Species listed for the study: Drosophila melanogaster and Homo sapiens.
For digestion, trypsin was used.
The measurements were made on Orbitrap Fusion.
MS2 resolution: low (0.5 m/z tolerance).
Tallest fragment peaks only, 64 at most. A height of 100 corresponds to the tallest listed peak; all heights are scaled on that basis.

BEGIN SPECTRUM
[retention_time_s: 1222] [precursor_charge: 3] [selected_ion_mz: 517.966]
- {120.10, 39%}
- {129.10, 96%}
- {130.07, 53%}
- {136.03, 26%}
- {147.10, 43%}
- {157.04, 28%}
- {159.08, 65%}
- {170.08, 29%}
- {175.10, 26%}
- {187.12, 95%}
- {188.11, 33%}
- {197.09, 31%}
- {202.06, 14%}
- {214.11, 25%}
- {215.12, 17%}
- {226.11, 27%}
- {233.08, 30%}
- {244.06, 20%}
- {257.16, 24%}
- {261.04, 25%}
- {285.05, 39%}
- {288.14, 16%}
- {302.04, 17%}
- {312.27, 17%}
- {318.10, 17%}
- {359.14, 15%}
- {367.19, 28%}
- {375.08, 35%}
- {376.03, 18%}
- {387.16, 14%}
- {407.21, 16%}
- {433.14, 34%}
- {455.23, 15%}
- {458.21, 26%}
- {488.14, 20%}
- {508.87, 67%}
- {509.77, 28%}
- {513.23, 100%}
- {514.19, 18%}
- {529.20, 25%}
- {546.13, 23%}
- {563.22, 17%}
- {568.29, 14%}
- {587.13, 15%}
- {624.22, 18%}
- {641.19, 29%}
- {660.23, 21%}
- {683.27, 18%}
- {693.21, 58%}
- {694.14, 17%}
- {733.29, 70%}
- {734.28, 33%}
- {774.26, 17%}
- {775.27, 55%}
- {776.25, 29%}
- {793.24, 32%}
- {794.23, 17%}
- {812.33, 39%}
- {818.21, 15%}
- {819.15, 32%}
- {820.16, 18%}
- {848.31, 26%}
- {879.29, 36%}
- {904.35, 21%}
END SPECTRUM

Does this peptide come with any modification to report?
No, nothing to report.

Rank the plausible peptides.
* KAAALLDEVQPQLR (prob. 99%)

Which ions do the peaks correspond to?
136.03 [b3++] | 157.04 [y1-H2O+] | 175.10 [y1+] | 257.16 [y4++] | 288.14 [y2+] | 455.23 [b5+] | 513.23 [y4+] | 514.19 [y4+ isotope] | 568.29 [b6+] | 641.19 [y5+] | 683.27 [b7+] | 812.33 [b8+]

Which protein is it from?
Sterile20-like kinase, isoform B (Slik, Q9W179, Drosophila melanogaster), residues 1568 to 1581.

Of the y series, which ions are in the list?
y1, y2, y4 and y5.